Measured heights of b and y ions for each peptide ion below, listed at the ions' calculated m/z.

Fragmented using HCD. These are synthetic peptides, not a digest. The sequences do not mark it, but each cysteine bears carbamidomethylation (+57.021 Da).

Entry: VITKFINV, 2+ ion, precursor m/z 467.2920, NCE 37
```
118.086 | 559 y1
213.160 | 899 b2
232.129 | 999 y2
314.207 | 200 b3
345.213 | 120 y3
442.302 | 130 b4
492.282 | 90 y4
589.371 | 470 b5
620.377 | 220 y5
702.455 | 100 b6
721.424 | 470 y6
816.498 | 30 b7
834.508 | 50 y7
```

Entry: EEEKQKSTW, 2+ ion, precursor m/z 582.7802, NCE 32
```
205.097 | 999 y1
259.092 | 300 b2
306.145 | 679 y2
453.738 | 190 y7(2+)
480.735 | 210 b8(2+)
516.230 | 140 b4
521.272 | 380 y4
644.289 | 190 b5
649.330 | 240 y5
772.384 | 120 b6
777.425 | 300 y6
859.416 | 210 b7
906.468 | 270 y7
```

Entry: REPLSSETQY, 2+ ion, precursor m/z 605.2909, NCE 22
```
182.081 | 921 y1
286.151 | 222 b2
310.140 | 355 y2
400.201 | 111 b7(2+)
411.187 | 166 y3
450.725 | 433 b8(2+)
496.288 | 200 b4
514.754 | 599 b9(2+)
583.320 | 255 b5
670.352 | 244 b6
714.294 | 111 y6
799.394 | 999 b7
900.442 | 932 b8
924.431 | 178 y8
1028.501 | 877 b9
```

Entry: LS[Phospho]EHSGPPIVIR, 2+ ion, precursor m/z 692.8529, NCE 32
```
175.119 | 160 y1
288.203 | 60 y2
347.734 | 20 y6(2+)
387.271 | 60 y3
488.290 | 480 y9(2+)
552.812 | 40 y10(2+)
597.408 | 70 y5
694.461 | 500 y6
751.482 | 749 y7
838.515 | 999 y8
975.573 | 120 y9
1104.616 | 20 y10
```

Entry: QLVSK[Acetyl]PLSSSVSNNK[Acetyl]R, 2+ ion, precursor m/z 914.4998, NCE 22
```
175.119 | 30 y1
242.150 | 110 b2
341.218 | 160 b3
428.250 | 50 b4
459.267 | 20 y3
573.310 | 40 y4
598.356 | 240 b5
615.826 | 80 y11(2+)
660.342 | 140 y5
700.878 | 50 y12(2+)
744.394 | 60 y13(2+)
759.411 | 40 y6
793.928 | 90 y14(2+)
808.493 | 30 b7
846.443 | 70 y7
933.475 | 110 y8
1020.507 | 140 y9
1133.591 | 30 y10
1168.657 | 20 b11
1230.644 | 999 y11
1400.749 | 40 y12
1487.781 | 140 y13
1586.850 | 30 y14
```

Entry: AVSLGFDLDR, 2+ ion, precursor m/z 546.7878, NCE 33
```
171.113 | 380 b2
175.119 | 160 y1
258.145 | 230 b3
290.146 | 20 y2
403.230 | 180 y3
418.219 | 20 y7(2+)
518.257 | 120 y4
665.325 | 160 y5
722.347 | 999 y6
835.431 | 200 y7
922.463 | 839 y8
```

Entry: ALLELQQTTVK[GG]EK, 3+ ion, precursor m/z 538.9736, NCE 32
```
147.113 | 220 y1
185.128 | 979 b2
276.155 | 150 y2
298.213 | 220 b3
427.255 | 240 b4
518.293 | 819 y3
538.291 | 200 y8(2+)
540.339 | 170 b5
594.833 | 110 y9(2+)
617.362 | 659 y4
715.896 | 140 y11(2+)
718.409 | 959 y5
796.456 | 100 b7
819.457 | 999 y6
947.516 | 689 y7
1075.574 | 260 y8
1188.658 | 190 y9
```

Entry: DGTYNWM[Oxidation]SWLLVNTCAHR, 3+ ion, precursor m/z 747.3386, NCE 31
```
173.056 | 90 b2
175.119 | 210 y1
274.103 | 340 b3
312.178 | 90 y2
322.650 | 20 y5(2+)
379.672 | 80 y6(2+)
383.215 | 80 y3
429.206 | 80 y7(2+)
485.748 | 60 y8(2+)
542.290 | 90 y9(2+)
543.246 | 180 y4
551.210 | 30 b5
635.330 | 100 y10(2+)
644.293 | 270 y5
678.846 | 160 y11(2+)
737.289 | 20 b6
752.363 | 170 y12(2+)
758.336 | 999 y6
845.403 | 180 y13(2+)
857.405 | 879 y7
902.424 | 180 y14(2+)
970.489 | 709 y8
983.956 | 70 y15(2+)
1083.573 | 330 y9
1269.652 | 80 y10
1356.684 | 100 y11
```

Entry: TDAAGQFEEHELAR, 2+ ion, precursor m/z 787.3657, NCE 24
```
175.119 | 140 y1
217.082 | 160 b2
246.156 | 100 y2
288.119 | 270 b3
359.156 | 130 b4
488.283 | 110 y4
544.236 | 180 b6
608.291 | 450 y10(2+)
625.342 | 180 y5
643.810 | 549 y11(2+)
679.328 | 999 y12(2+)
691.305 | 120 b7
736.842 | 130 y13(2+)
754.384 | 200 y6
883.427 | 350 y7
1030.495 | 579 y8
1158.554 | 150 y9
1215.575 | 460 y10
1286.612 | 140 y11
1328.575 | 80 b12
1357.650 | 70 y12
1399.612 | 120 b13
```

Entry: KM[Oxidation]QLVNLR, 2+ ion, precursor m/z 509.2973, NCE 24
```
175.119 | 90 y1
276.138 | 140 b2
288.203 | 30 y2
402.246 | 170 y3
404.196 | 30 b3
445.250 | 490 y7(2+)
517.280 | 50 b4
614.398 | 360 y5
616.349 | 60 b5
730.392 | 30 b6
742.457 | 999 y6
843.476 | 30 b7
889.492 | 979 y7
```